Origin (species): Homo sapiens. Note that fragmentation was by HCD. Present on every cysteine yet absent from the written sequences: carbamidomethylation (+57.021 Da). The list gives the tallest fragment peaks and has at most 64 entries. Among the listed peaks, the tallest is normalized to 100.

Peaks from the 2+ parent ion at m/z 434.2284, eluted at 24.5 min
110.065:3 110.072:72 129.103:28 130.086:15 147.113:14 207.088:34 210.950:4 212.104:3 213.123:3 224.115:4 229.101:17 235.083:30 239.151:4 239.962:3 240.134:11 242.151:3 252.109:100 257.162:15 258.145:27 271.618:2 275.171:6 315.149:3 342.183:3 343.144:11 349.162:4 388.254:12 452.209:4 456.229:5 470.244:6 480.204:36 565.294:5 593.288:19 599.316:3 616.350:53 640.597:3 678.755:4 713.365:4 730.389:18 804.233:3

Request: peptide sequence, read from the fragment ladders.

Precursor record: m/z 434.2284 | charge 2+ | neutral mass 866.442 Da.

From the C-terminus, the y series, with water plus one proton (19.018) as its origin:
y1 147.113: +128.095 = K
y2 275.171: +128.058 = Q
y3 388.254: +113.083 = L/I
y5 616.350: +228.096 = a mass that would fit D + L/I, or E + V, or M + P, or N + N
y6 730.389: +114.039 = N
Final y -> MH+: 137.06 = H

Here is the b series, read from the N-terminus and starting from a proton (1.007):
b2 252.109: +251.102 = a mass that would fit H + N
b3 349.162: +97.053 = P
b4 480.204: +131.042 = M
b5 593.288: +113.084 = L/I
Remainder from the last b ion to MH+ minus water: 256.15 = a mass that would fit K + Q

The matched peptide reads HNPMIQK and has a calculated mass of 866.443 Da. The mass differences alone cannot distinguish L from I.

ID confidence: secure
Identified fragments:
H immonium	110.072
y1-H2O	129.103
y1-NH3	130.086
y1	147.113
int(NP)	212.104
a2	224.115
int(PM)	229.101
b2-NH3	235.083
int(IQ)	242.151
b2	252.109
y2-H2O	257.162
y2-NH3	258.145
y2	275.171
int(PMI)	342.183
int(NPM)	343.144
b3	349.162
y3	388.254
a4	452.209
int(NPMI)	456.229
int(PMIQ)	470.244
b4	480.204
a5	565.294
b5	593.288
y5-NH3	599.316
y5	616.350
y6-NH3	713.365
y6	730.389